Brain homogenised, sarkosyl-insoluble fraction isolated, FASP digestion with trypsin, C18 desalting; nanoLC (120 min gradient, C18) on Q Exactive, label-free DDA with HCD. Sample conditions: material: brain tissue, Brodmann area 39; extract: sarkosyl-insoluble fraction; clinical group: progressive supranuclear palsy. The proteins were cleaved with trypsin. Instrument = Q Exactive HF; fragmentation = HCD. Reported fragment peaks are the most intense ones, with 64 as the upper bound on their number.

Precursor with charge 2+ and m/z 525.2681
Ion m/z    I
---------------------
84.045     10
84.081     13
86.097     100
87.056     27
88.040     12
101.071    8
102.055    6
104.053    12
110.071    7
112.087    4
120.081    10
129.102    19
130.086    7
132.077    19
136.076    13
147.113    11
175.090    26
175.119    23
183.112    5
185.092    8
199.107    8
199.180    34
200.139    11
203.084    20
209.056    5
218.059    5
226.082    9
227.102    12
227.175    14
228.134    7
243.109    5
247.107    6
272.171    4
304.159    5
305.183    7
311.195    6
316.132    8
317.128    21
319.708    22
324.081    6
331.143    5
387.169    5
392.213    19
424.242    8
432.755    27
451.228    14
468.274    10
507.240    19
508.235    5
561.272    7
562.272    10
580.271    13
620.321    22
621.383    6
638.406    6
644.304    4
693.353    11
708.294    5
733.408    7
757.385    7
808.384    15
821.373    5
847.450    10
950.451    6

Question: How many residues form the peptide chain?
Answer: It has 10 residues.

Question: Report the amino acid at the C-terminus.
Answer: The residue is lysine (K).

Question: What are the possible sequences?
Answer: VCNLIDSGTK (confidence 0.99)

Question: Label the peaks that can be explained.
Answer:
immonium K-NH3	84.08
immonium L/I	86.10
immonium N	87.06
immonium D	88.04
y1-H2O	129.10
y1-NH3	130.09
y1	147.11
a2	175.09
b2	203.08
y3	305.18
b3	317.13
internal CNL	331.14
y4	392.21
y5	507.24
y6	620.32
y7	733.41
y8	847.45
y9	950.45
Probably co-isolated: NQDLEFER, charge 2, m/z 525.75; its peaks: y1 175.12, b2 243.11, y2 304.16, y3 451.23, y4 580.27, y5 693.35, y6 808.38